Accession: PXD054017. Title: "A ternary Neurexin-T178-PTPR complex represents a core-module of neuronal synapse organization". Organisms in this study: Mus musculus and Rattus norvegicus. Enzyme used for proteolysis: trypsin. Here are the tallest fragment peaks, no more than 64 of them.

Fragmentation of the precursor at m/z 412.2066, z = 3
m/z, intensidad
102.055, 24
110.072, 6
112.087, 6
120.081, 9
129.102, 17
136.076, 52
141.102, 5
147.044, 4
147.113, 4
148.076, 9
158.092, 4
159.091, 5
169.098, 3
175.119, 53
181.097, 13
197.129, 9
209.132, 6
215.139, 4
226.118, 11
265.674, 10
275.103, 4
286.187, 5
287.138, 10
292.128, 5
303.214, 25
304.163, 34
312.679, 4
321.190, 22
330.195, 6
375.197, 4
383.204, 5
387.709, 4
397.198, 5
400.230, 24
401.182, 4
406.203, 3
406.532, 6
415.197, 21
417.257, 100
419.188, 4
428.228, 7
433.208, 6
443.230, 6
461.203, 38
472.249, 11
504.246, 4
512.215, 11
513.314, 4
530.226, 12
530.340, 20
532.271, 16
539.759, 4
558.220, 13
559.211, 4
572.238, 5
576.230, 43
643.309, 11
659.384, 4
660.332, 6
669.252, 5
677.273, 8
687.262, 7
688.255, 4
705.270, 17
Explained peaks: no ion series assigned
Putative IDs: not identified
Observed mass: 1233.598 Da